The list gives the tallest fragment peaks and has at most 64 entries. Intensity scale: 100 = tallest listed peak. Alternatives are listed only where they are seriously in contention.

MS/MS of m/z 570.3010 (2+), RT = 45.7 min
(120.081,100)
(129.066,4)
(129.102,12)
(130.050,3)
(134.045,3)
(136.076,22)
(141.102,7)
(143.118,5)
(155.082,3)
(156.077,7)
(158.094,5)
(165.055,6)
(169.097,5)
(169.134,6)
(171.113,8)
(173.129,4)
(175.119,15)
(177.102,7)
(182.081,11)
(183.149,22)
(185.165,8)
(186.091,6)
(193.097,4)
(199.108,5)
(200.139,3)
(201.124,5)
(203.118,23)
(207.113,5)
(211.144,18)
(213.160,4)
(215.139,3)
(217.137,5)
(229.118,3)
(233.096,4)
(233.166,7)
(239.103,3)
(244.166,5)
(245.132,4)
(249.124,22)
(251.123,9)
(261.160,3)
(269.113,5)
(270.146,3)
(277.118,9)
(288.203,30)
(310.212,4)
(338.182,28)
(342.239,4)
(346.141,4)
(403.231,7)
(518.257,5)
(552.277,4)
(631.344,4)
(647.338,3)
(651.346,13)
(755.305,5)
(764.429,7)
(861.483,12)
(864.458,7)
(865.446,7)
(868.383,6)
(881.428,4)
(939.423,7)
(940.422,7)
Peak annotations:
ion	m/z
imm. F	120.08
y2	338.18
imm. Y	136.08
y1	175.12
y5	651.35
y7	861.48
a2	251.12
y6	764.43
y1-NH3	158.09
internal PLV	310.21
y4	552.28
Proposed sequence: FMPLVVDYR (99%)
Mods: none; Calculated monoisotopic mass: 1138.5845 Da; Precursor mass error: +2.6 ppm; Explained intensity: 37%; Protein match: Polyribonucleotide nucleotidyltransferase 1, mitochondrial (Pnpt1, Q8K1R3); Location: 95-103; Protein's organism: Mus musculus; Cleavage: one end was not made by the enzyme; Order not shown by the fragments: F1-M2, V6-D7

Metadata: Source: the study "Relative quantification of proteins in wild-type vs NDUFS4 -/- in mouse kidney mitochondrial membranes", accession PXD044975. In terms of species, the sample is from Mus musculus. The sample: material: kidney mitochondrial membranes; genotype: Ndufs4 knockout (-/-); health: Leigh syndrome model; time: age 4-5 weeks. Proteolysis was carried out with trypsin. MS/MS on Q Exactive HF, fragmentation by HCD.